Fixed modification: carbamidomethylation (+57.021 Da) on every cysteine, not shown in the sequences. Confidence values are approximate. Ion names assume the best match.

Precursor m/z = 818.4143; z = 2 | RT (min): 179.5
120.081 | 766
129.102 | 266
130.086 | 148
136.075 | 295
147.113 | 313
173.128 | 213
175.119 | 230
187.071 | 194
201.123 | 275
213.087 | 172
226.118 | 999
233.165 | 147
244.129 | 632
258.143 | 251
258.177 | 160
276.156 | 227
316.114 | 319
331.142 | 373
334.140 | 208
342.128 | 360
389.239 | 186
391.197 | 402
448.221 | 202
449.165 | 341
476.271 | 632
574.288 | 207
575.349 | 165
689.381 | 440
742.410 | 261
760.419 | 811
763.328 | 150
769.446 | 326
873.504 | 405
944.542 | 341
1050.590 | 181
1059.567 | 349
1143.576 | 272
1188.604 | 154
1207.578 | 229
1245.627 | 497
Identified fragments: {"120.081": "immonium F", "129.102": "y1-H2O", "130.086": "y1-NH3", "147.113": "y1", "173.128": "internal SI-CO", "187.071": "internal GE", "201.123": "internal SI", "226.118": "b2-H2O", "244.129": "b2", "258.143": "y2-H2O", "276.156": "y2", "316.114": "internal EDA", "334.140": "internal FGE", "389.239": "y3", "391.197": "b3", "448.221": "b4", "449.165": "internal FGED", "476.271": "y4", "689.381": "y6", "742.410": "y7-H2O", "760.419": "y7", "763.328": "b7", "873.504": "y8", "944.542": "y9", "1059.567": "y10", "1188.604": "y11", "1245.627": "y12"}
Interpretation: [+43.0058]-SIFGEDALANVSIEK - near certain
Molecular formula: C71H114N18O26
Monoisotopic mass: 1634.8152 Da
Error: -0.7 ppm
Backbone bonds with an ion: 12 of 14
Taxon: Homo sapiens
Precursor neutral mass: 1634.814 Da

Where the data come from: Species sampled: Homo sapiens. Recorded for this sample: run type: fraction series; strain: HEK293; material: cells; dose: 250 µg peptide; fraction: 01. The proteins underwent trypsin digestion. Fragmentation mode: HCD.